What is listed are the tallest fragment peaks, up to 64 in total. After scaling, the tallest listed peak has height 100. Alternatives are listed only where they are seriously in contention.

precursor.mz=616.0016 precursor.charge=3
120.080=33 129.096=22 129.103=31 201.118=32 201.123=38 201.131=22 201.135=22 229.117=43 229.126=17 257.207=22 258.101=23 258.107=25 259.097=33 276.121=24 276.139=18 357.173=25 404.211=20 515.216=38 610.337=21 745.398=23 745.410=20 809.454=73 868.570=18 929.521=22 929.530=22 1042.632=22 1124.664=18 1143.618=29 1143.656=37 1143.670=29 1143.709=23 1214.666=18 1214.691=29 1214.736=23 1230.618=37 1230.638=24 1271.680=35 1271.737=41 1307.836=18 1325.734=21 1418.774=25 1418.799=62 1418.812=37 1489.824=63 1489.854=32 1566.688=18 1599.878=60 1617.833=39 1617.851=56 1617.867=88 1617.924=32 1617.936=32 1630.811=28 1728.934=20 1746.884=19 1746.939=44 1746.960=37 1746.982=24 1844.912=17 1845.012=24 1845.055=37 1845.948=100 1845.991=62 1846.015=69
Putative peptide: VEQAFQTIARNALKQE (0.99)
Modifications: none
Mass error: +4.6 ppm
Share of listed intensity explained: 40%
Taxon: Homo sapiens
Precursor neutral mass: 1844.983 Da
Fragment matches:
- y(14), 1617.867
- y(14)++, 809.454
- y(13), 1489.824
- prec, 1845.991
- y(14)-H2O, 1599.878
- y(15), 1746.939
- b(2), 229.117
- a(2), 201.123
- y(10), 1143.656
- y(11), 1271.680
- y(2)-NH3, 259.097
- imm F, 120.080
- b(3), 357.173
- y(2)-H2O, 258.107
- y(12), 1418.774
- y(2), 276.121
- y(8), 929.521
- y(9), 1042.632
- prec-NH3+++, 610.337
- y(3), 404.211
- y(15)-H2O, 1728.934
- y(13)++, 745.410

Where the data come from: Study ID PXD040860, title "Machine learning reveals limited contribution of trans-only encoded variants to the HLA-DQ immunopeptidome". Biological source: Homo sapiens. No enzymatic digestion preceded the measurement of these peptides. Data were collected on TripleTOF 5600.